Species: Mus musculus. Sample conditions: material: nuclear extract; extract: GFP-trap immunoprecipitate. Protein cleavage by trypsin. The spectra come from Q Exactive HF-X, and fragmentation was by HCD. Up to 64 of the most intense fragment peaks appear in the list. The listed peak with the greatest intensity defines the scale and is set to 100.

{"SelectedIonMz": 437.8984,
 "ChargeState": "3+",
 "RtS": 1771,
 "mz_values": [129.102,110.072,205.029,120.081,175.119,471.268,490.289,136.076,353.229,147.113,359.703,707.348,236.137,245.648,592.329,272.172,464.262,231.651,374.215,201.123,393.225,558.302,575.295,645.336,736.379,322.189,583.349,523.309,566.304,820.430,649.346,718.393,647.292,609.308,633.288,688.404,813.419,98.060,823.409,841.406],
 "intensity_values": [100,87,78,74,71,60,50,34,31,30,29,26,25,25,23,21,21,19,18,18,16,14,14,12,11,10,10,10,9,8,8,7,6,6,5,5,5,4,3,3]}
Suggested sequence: YRVFTSSPQAR (99%)
Modified residues: none; Calculated mass: 1310.6731 Da; Error: +0.2 ppm; Source protein: DNA-directed RNA polymerase I subunit RPA34 (Polr1g, Q76KJ5); Residues: 80-90
Interpreted peaks:
120.08 immonium F
136.08 immonium Y
175.12 y(1)+
236.14 y(4)++
374.22 y(3)+
471.27 y(4)+
558.30 y(5)+
566.30 b(4)+
645.34 y(6)+
649.35 b(5)-H2O+
736.38 b(6)-H2O+
823.41 b(7)-H2O+
Probable co-eluting peptide: RPVHLDQAAFR, 3+, precursor 437.24. Ions: y(2)+ 322.19, b(3)+ 353.23, y(3)+ 393.23, y(4)+ 464.26, b(4)+ 490.29, y(6)+ 707.35, y(7)+ 820.43